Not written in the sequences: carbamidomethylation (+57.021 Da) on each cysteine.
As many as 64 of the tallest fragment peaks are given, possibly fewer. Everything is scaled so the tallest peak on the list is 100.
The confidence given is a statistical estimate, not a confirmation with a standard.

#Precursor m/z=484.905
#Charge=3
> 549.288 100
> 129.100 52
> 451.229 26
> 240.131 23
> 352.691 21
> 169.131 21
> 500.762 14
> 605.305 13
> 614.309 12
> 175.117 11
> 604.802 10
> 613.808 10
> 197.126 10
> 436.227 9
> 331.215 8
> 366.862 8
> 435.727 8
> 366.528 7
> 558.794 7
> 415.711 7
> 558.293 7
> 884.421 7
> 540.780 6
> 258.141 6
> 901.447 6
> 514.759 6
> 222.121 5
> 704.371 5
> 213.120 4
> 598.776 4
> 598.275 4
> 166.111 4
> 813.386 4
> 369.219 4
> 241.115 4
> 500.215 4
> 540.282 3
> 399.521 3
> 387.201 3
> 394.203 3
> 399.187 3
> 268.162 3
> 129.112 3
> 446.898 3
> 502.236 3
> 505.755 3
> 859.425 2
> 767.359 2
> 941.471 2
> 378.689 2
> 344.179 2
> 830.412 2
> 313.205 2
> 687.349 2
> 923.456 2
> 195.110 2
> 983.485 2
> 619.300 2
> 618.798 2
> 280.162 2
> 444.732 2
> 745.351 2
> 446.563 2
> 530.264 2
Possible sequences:
1) KEPVAGS(ph)PFERR, 99%
PTMs: phosphorylation on S7; Elemental formula: C60H98N19O21P; Share of listed intensity explained: 63%; Protein match: Hypermethylated in cancer 2 protein (HIC2, Q96JB3); Location: 342-353; Residues the ladder does not order: K1-E2, P3-V4, A5-S7, P8-E10
Assigned peaks: 175.117 y(1)+, 331.215 y(2)+, 166.111 y(2)++, 704.371 y(5)+, 352.691 y(5)++, 500.215 y(8)++, 598.275 y(10)++, 399.187 y(10)+++, 258.141 b(2)+, 313.205 y(2)-H2O+, 222.121 y(3)-NH3++, 687.349 y(5)-NH3+, 344.179 y(5)-NH3++, 387.201 y(6)-H3PO4++, 830.412 y(7)-H3PO4+, 415.711 y(7)-H3PO4++, 901.447 y(8)-H3PO4+, 451.229 y(8)-H3PO4++, 500.762 y(9)-H3PO4++, 549.288 y(10)-H3PO4++, 613.808 y(11)-H3PO4++, 240.131 b(2)-H2O+, 241.115 b(2)-NH3+, 169.131 int(PV-CO), 197.126 int(PV), 268.162 int(PVA), 530.264 int(PFER), 129.112 Imm-R, 399.521 y(10)+++ iso1, 598.776 y(10)++ iso1, 614.309 y(11)-H3PO4++ iso1

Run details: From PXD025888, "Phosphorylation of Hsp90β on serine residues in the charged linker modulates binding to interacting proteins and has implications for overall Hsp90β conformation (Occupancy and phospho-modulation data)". The sample was prepared from Homo sapiens. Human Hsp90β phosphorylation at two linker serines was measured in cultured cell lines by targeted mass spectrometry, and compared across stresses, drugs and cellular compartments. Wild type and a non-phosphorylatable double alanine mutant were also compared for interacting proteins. Instrument used: Orbitrap Fusion.